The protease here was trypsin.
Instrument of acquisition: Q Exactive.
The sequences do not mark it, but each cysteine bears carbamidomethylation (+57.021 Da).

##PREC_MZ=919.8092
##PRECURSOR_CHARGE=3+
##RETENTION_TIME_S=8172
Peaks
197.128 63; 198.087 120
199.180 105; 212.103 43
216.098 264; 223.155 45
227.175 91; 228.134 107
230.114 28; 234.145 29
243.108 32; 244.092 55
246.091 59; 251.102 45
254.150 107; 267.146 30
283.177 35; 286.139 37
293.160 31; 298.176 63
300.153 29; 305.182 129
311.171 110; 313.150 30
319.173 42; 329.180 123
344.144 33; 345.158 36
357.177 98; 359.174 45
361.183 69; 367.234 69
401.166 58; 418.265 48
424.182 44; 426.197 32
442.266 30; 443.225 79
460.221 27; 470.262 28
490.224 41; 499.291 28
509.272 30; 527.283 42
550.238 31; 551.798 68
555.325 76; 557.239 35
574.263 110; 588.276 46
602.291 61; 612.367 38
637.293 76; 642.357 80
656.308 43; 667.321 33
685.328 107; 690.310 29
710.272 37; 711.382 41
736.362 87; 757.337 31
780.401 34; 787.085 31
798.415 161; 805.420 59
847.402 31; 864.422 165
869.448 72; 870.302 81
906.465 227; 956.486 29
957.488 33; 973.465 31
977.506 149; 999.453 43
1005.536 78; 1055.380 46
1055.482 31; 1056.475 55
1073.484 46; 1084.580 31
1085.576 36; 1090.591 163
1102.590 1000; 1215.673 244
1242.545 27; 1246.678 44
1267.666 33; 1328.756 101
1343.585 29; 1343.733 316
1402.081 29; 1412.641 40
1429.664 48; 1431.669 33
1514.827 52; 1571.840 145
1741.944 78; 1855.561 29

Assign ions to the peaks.
m/z 197.128: internal PV
m/z 198.087: b2-H2O
m/z 199.180: internal IL-CO
m/z 216.098: b2
m/z 227.175: internal IL
m/z 228.134: internal LN
m/z 234.145: y2
m/z 244.092: internal GGE
m/z 246.091: internal NM
m/z 251.102: internal YS
m/z 286.139: internal DLG
m/z 298.176: internal PVT
m/z 300.153: internal GEI
m/z 305.182: y3
m/z 311.171: b3-H2O
m/z 329.180: b3
m/z 344.144: internal DDL
m/z 345.158: internal NMV
m/z 357.177: internal LGGE
m/z 359.174: internal LNM
m/z 401.166: internal DDLG
m/z 418.265: y4
m/z 426.197: b4-NH3
m/z 443.225: b4
m/z 460.221: internal TLNM
m/z 551.798: y10^2
m/z 555.325: y5
m/z 557.239: b5-NH3
m/z 574.263: b5
m/z 642.357: y6
m/z 656.308: b6-NH3
m/z 685.328: internal PVTYSH
m/z 805.420: y7
m/z 906.465: y8
m/z 999.453: b9-NH3
m/z 1005.536: y9
m/z 1055.482: b10-H2O
m/z 1056.475: b10-NH3
m/z 1073.484: b10
m/z 1084.580: y10-H2O
m/z 1085.576: y10-H2O isotope
m/z 1102.590: y10
m/z 1215.673: y11
m/z 1328.756: y12
m/z 1412.641: b14-NH3
m/z 1429.664: b14
m/z 1514.827: y14
m/z 1571.840: y15
m/z 1741.944: y17

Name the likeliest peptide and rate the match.
NTLNMVDDLGLGGEILPVTYSHIASK (near certain, 99%)

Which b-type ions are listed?
b2, b3, b4, b5, b10 and b14.

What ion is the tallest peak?
The peak at m/z 1102.590 is y10: the last 10 residues (PVTYSHIASK), charge 1+.

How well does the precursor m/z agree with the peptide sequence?
From the calculated m/z, 919.8091, an error of +0.1 ppm follows.

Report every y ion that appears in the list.
y2, y3, y4, y5, y6, y7, y8, y9, y10, y11, y12, y14, y15 and y17.